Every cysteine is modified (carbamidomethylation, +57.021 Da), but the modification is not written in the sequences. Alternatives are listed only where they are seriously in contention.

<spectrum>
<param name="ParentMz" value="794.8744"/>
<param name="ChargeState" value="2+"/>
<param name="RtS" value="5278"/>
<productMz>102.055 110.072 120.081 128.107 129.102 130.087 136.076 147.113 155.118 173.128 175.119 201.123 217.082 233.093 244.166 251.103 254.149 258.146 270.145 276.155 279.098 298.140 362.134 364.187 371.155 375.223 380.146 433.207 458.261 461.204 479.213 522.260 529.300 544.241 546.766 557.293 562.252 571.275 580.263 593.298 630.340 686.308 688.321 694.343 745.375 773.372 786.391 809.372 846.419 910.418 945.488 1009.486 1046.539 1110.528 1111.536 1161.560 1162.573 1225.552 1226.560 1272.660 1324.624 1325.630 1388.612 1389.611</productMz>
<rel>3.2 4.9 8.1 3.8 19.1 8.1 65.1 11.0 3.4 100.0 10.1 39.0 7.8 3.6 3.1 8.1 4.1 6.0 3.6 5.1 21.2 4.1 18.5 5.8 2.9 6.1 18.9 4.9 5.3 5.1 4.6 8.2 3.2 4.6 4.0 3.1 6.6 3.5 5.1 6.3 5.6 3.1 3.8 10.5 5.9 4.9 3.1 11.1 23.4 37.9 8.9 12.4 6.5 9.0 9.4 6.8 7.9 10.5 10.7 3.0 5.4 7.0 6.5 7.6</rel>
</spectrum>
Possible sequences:
- SIYDTVTDTAM[Oxidation]VEK (almost certain)
PTMs: oxidation on M11 | Calculated mass: 1587.7338 Da | Precursor error: +0.3 ppm | Cleavages seen: 12 of 13 | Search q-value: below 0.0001 | Protein match: Unconventional myosin-VIIb (Myo7b, Q99MZ6) | Position in protein: 904-917 | Organism: Mus musculus | Observed mass: 1587.734 Da
Peak labels:
- 102.06: imm. E
- 129.10: y1-H2O
- 130.09: y1-NH3
- 136.08: imm. Y
- 147.11: y1
- 173.13: a2
- 201.12: b2
- 217.08: internal DT
- 251.10: internal YD-CO
- 258.15: y2-H2O
- 276.16: y2
- 279.10: internal YD
- 362.13: internal YDT-H2O
- 364.19: b3
- 375.22: y3
- 380.15: internal YDT
- 458.26: y4-CH4SO
- 461.20: b4-H2O
- 479.21: b4
- 522.26: y4
- 529.30: y5-CH4SO
- 546.77: y10-H2O^2+
- 562.25: b5-H2O
- 580.26: b5
- 593.30: y5
- 630.34: y6-CH4SO
- 686.31: y12-NH3^2+
- 694.34: y6
- 745.38: y7-CH4SO
- 809.37: y7
- 846.42: y8-CH4SO
- 910.42: y8
- 945.49: y9-CH4SO
- 1009.49: y9
- 1046.54: y10-CH4SO
- 1110.53: y10
- 1111.54: y10 isotope
- 1161.56: y11-CH4SO
- 1162.57: y11-CH4SO isotope
- 1225.55: y11
- 1226.56: y11 isotope
- 1324.62: y12-CH4SO
- 1325.63: y12-CH4SO isotope
- 1388.61: y12
- 1389.61: y12 isotope

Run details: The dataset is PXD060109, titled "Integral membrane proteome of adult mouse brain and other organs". The sample was obtained from Mus musculus. Conditions of this sample: genotype: wild type; material: kidney; extract: integral membrane fraction (carbonate-extracted); time: adult. Proteins were subjected to digestion with trypsin.